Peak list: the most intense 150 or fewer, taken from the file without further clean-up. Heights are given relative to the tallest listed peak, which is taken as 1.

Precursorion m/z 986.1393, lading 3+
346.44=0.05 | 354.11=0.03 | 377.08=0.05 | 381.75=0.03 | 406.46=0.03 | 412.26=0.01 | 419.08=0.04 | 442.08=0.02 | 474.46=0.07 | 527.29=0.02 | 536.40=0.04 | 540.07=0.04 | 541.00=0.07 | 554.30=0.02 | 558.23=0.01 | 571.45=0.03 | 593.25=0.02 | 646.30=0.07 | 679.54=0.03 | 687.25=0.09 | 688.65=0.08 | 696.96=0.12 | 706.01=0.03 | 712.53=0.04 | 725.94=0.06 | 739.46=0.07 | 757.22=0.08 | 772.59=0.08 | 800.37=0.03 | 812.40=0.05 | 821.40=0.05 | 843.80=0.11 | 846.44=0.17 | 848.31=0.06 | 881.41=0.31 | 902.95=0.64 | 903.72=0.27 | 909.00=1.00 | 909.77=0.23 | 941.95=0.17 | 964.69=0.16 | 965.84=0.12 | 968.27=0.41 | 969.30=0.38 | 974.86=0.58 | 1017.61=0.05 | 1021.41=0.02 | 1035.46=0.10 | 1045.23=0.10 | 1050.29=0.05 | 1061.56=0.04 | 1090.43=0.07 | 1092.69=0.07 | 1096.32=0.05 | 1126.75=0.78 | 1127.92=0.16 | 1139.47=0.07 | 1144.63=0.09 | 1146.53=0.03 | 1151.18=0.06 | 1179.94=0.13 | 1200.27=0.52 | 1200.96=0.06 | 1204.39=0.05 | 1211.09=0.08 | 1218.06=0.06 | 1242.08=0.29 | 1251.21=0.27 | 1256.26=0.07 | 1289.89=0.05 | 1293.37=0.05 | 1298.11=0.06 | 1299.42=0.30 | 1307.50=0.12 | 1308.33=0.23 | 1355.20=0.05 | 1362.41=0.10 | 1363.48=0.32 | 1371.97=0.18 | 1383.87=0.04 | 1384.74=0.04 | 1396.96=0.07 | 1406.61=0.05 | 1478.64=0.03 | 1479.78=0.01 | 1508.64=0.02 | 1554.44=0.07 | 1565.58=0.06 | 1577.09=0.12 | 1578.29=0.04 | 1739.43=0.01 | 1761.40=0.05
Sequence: DVQNTFYDIVAELGAM(ox)EHAQAVDYIK
ID confidence: 0.30
Alternative assignments: n/a
Fragment annotation:
b5	558.23
b6-H2O	687.25
y16++	881.41
y24-H2O+++	909.00
y25-H2O+++	941.95
y19++	1045.23
b9	1096.32
y20++	1126.75
y21++	1200.27
y22-NH3++ or y22-H2O++	1242.08
y23++	1307.50
y24++	1371.97
b13	1508.64
b14	1565.58

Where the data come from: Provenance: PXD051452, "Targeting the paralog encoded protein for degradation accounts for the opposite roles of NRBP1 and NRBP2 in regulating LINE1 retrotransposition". Source organism: Homo sapiens. Recorded for this sample: strain: MCF-7; material: cells; extract: immunoprecipitate, in-gel trypsin digest. Proteolytic enzyme: trypsin. The fragment scans are low resolution (about ±0.5 m/z).